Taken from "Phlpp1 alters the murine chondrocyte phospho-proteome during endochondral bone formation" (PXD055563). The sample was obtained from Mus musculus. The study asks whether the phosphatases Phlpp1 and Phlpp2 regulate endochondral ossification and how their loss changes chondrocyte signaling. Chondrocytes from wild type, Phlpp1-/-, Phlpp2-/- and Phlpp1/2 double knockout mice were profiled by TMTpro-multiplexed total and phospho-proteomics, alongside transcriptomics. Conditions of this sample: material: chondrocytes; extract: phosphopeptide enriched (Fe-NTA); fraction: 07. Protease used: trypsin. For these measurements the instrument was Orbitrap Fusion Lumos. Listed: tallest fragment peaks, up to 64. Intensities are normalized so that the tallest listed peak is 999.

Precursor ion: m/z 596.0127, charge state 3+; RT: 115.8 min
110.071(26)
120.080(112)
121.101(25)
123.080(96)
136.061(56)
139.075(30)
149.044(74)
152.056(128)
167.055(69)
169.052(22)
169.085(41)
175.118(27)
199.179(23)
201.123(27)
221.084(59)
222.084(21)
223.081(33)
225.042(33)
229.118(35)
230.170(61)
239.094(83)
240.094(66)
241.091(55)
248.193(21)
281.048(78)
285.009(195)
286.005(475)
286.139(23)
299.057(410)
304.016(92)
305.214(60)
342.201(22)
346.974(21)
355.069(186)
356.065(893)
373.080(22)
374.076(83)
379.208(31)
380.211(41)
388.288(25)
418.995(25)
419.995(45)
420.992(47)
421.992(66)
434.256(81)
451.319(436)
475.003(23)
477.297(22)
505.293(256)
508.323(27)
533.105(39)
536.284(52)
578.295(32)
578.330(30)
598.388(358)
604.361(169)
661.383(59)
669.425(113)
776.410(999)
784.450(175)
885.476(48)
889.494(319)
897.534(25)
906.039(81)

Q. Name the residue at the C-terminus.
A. K = lysine.

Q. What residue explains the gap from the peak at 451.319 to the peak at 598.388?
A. That is a gap of 147.069, so it matches phenylalanine (F) (residue mass 147.068).

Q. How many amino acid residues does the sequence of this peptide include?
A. Residue count: 11.

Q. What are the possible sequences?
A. [+304.2071]-EAVGDLLDAFK[+304.2071]
Conf.: very strong

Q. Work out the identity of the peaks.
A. 451.319 [y1], 598.388 [y2], 669.425 [y3], 784.450 [y4], 897.534 [y5], 434.256 [b1], 505.293 [b2], 604.361 [b3], 661.383 [b4], 776.410 [b5], 889.494 [b6], 477.297 [a2], 201.123 [DL-CO internal], 229.118 [DL internal], 286.139 [GDL internal], 342.201 [DLL internal], 120.080 [Imm-F], 305.214 [tag ion]

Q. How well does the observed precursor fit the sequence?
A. Error in ppm: -0.4 (calculated m/z 596.0129).

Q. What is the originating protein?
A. Eukaryotic translation initiation factor 4 gamma 1 (Eif4g1, Q6NZJ6), residues 529 to 539.